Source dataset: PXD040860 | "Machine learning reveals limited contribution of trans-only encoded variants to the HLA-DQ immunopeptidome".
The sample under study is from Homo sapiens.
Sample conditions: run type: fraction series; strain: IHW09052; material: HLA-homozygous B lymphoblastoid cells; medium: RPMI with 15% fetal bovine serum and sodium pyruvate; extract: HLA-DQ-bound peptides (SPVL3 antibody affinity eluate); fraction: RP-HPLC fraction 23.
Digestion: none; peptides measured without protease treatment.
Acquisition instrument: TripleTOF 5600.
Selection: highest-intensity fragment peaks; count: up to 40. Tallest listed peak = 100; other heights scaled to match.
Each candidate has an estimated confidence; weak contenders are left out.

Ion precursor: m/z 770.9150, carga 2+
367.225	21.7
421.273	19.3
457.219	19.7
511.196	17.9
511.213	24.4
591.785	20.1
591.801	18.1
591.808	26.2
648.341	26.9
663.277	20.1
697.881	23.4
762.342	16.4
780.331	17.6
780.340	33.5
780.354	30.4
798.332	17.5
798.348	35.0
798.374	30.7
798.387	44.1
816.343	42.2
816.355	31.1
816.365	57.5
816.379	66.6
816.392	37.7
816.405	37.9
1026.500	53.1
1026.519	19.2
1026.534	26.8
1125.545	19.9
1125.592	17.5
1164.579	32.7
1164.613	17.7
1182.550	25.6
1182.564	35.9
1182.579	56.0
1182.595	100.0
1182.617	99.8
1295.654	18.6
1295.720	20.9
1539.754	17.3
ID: EPSSQSTVPIVGIVAG
How sure: good, 90%
Mods: none
Share of listed intensity explained: 22%
Backbone bonds with an ion: 4 of 15
From protein: HLA class I histocompatibility antigen, B alpha chain (HLA-B, P01889)
Protein positions: 299-314
Species: Homo sapiens
Measured neutral mass: 1539.815 Da
Assignments: {"816.379": "b(8)", "1026.519": "b(10)", "1125.592": "b(11)", "1182.595": "b(12)", "511.213": "b(5)-H2O", "798.374": "b(8)-H2O", "1164.579": "b(12)-H2O"}